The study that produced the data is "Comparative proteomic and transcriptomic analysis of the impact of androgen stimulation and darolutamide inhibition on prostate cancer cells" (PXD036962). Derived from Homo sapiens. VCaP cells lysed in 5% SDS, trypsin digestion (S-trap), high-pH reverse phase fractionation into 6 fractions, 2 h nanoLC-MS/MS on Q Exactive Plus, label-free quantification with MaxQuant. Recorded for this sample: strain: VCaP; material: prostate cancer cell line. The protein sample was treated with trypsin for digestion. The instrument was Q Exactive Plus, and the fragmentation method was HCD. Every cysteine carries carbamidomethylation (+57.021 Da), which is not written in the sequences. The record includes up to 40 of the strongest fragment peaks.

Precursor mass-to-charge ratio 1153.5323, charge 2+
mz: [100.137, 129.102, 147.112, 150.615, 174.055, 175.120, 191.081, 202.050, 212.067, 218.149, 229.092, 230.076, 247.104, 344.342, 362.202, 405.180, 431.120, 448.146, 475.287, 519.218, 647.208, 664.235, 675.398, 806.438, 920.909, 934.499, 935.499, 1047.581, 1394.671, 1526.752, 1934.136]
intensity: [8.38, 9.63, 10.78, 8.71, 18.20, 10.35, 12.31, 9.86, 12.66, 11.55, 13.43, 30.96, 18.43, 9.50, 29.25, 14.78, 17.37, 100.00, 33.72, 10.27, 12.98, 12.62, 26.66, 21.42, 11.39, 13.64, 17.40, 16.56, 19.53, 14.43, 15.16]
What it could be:
1) DNWVSFM[Oxidation]DTM[Oxidation]LQMSILGSAK: good
Modifications: oxidation on M7 and oxidation on M10
Molecular formula: C99H156N24O33S3
Calculated monoisotopic mass: 2305.0429 Da
Explained intensity: 38%
Protein: Fatty acid synthase (FASN, P49327)
Position in protein: 1024-1043
Organism: Homo sapiens
Neutral mass: 2305.050 Da
Fragment ions:
m/z 147.112: y1+
m/z 218.149: y2+
m/z 362.202: y4+
m/z 475.287: y5+
m/z 675.398: y7+
m/z 806.438: y8+
m/z 934.499: y9+
m/z 1047.581: y10+
m/z 230.076: b2+
m/z 129.102: y1-H2O+
m/z 212.067: b2-H2O+